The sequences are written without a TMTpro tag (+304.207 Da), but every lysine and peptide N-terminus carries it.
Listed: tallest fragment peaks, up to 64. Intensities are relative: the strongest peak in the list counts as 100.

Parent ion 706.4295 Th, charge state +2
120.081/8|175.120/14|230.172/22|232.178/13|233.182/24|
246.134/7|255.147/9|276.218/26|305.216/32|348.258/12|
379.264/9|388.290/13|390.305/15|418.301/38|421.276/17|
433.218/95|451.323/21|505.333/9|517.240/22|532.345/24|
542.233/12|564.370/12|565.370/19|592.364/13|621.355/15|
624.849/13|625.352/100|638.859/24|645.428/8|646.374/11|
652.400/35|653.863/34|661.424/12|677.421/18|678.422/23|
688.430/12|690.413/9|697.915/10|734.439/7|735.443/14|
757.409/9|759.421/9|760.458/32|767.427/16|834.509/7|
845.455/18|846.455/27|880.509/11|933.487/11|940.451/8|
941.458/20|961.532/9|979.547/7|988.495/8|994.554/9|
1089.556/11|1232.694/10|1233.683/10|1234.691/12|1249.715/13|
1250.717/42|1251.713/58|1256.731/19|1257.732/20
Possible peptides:
#1 LNLDSNK [0.99]
Precursor mass error: +8.3 ppm
Bond coverage: 6 of 6
Observed mass: 1410.844 Da
Assigned peaks:
120.081/8 <unassigned>|175.120/14 <unassigned>|230.172/22 <unassigned>|232.178/13 <unassigned>|233.182/24 <unassigned>|
246.134/7 <unassigned>|255.147/9 <unassigned>|276.218/26 <unassigned>|305.216/32 <cleaved tag>|348.258/12 <unassigned>|
379.264/9 <unassigned>|388.290/13 <unassigned>|390.305/15 <a1>|418.301/38 <b1>|421.276/17 <unassigned>|
433.218/95 <unassigned>|451.323/21 <y1>|505.333/9 <unassigned>|517.240/22 <unassigned>|532.345/24 <b2>|
542.233/12 <unassigned>|564.370/12 <unassigned>|565.370/19 <y2>|592.364/13 <unassigned>|621.355/15 <unassigned>|
624.849/13 <unassigned>|625.352/100 <unassigned>|638.859/24 <unassigned>|645.428/8 <b3>|646.374/11 <unassigned>|
652.400/35 <y3>|653.863/34 <unassigned>|661.424/12 <unassigned>|677.421/18 <unassigned>|678.422/23 <unassigned>|
688.430/12 <unassigned>|690.413/9 <unassigned>|697.915/10 <parent-NH3++>|734.439/7 <unassigned>|735.443/14 <unassigned>|
757.409/9 <unassigned>|759.421/9 <unassigned>|760.458/32 <b4>|767.427/16 <y4>|834.509/7 <unassigned>|
845.455/18 <unassigned>|846.455/27 <unassigned>|880.509/11 <y5>|933.487/11 <unassigned>|940.451/8 <unassigned>|
941.458/20 <unassigned>|961.532/9 <b6>|979.547/7 <unassigned>|988.495/8 <unassigned>|994.554/9 <y6>|
1089.556/11 <unassigned>|1232.694/10 <unassigned>|1233.683/10 <unassigned>|1234.691/12 <unassigned>|1249.715/13 <unassigned>|
1250.717/42 <unassigned>|1251.713/58 <unassigned>|1256.731/19 <unassigned>|1257.732/20 <unassigned>

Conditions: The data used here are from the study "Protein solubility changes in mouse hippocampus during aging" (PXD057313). Sample: Mus musculus. Experimental condition: run type: fraction series; material: hippocampus; fraction: 1. Digest: trypsin. Tandem mass spectra were obtained on Orbitrap Exploris 480 by means of HCD fragmentation.